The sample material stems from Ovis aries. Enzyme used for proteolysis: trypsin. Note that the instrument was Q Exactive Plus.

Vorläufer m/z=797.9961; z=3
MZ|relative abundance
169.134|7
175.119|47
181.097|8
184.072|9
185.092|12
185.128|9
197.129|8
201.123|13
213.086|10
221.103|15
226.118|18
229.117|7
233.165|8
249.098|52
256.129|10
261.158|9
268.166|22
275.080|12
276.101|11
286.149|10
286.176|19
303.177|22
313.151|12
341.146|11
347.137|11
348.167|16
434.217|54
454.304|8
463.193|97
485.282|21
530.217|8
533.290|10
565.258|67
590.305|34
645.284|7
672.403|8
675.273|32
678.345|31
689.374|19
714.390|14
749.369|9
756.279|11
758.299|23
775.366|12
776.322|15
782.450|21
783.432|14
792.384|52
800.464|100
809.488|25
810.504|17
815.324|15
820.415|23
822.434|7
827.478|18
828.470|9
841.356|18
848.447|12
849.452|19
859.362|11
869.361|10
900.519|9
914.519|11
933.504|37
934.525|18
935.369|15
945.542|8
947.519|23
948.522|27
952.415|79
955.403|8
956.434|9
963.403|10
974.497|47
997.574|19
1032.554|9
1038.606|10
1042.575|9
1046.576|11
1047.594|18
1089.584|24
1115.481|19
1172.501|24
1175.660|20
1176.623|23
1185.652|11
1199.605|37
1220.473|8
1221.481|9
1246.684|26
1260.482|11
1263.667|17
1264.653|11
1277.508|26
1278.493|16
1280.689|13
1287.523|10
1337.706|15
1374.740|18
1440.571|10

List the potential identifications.
1. (pyro)-QHVDPDTTGGNDGYC(cam)NLMMQR, very high

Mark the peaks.
b4: 463.193
y7: 952.415
y4: 565.258
y3: 434.217
y6: 792.384
b2: 249.098
y1: 175.119
b6: 675.273
y5: 678.345
b13: 1277.508
y9: 1172.501
y2: 303.177
y8: 1115.481
b3: 348.167
b7: 776.322
a2: 221.103
y6-NH3: 775.366
y15 2+: 859.362
b13-NH3: 1260.482
y10: 1287.523
y2-NH3: 286.149
b14: 1440.571
b12 isotope: 1221.481
b12: 1220.473
Probable second peptide in the scan: SSGTSSGVLMVGPNFR, 2+, precursor 798.39. Ions: y5 590.305, y6 689.374, y7 820.415, y10 1089.584, y11 1176.623